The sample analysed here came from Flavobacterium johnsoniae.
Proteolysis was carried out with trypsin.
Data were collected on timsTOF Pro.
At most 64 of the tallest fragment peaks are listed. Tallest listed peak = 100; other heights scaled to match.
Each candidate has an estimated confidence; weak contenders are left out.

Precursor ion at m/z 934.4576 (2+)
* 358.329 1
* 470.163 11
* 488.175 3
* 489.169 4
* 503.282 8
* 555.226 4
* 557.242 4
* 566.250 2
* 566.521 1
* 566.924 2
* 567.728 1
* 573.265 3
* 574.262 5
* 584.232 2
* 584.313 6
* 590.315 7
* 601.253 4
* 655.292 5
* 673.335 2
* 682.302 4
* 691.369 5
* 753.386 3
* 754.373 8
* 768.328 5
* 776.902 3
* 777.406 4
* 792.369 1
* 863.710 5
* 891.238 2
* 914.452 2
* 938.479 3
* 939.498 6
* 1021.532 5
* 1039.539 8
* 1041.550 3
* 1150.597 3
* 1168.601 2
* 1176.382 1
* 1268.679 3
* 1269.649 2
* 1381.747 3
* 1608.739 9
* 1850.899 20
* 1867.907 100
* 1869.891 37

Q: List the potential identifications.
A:
* NSNGDLVETGKYSQDLK, 0.99

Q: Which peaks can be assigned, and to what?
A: {"470.163": "b5-H2O+", "488.175": "b5+", "503.282": "y4+", "573.265": "a6+", "584.232": "b6-NH3+", "590.315": "y5+", "601.253": "b6+", "753.386": "y6+", "776.902": "y14++", "777.406": "y14++ M+1", "938.479": "y8+", "1021.532": "y9-H2O+", "1039.539": "y9+", "1150.597": "y10-H2O+", "1168.601": "y10+", "1608.739": "b15+", "1867.907": "p+"}

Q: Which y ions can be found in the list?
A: y4, y5, y6, y8, y9, y10 and y14.

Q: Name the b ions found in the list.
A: b5, b6 and b15.

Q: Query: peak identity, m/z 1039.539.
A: Assignment for m/z 1039.539: y9+, i.e. the last 9 residues (TGKYSQDLK), charge 1+.

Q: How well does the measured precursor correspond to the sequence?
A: That is an error of +2.5 ppm, since the calculated m/z is 934.4552.